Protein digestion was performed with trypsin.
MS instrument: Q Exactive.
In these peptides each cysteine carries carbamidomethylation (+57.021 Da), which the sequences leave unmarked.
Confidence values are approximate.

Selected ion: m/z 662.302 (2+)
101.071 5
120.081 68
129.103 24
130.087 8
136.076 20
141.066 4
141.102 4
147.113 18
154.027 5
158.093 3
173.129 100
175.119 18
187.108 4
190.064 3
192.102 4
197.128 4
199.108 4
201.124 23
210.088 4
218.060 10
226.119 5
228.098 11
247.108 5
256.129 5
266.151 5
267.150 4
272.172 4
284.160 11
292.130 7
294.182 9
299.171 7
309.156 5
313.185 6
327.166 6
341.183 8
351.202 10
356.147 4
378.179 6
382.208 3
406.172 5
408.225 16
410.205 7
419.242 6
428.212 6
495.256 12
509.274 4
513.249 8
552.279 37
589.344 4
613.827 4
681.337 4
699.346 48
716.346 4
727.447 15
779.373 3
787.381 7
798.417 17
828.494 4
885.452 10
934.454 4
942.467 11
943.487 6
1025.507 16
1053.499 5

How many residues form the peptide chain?
13 residues long.

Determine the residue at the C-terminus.
It is lysine (K).

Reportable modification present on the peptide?
Yes, as follows: phosphorylation on T3.

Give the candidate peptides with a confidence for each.
SLT(+79.97)GSVFGSGGFK
How sure: 99%
Alternatives: none found

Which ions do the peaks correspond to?
120.081 -> immonium F, 129.103 -> y1-18, 130.087 -> y1-17, 147.113 -> y1, 173.129 -> a2, 187.108 -> SV internal, 201.124 -> b2, 284.160 -> b3-98, 292.130 -> FGS internal, 294.182 -> y2, 341.183 -> b4-98, 351.202 -> y3, 408.225 -> y4, 428.212 -> b5-98, 495.256 -> y5, 552.279 -> y6, 681.337 -> y7-18, 699.346 -> y7, 798.417 -> y8, 885.452 -> y9, 942.467 -> y10, 1025.507 -> y11-98

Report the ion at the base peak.
The ion a2 accounts for m/z 173.129: the first 2 residues (SL), charge 1+, minus CO.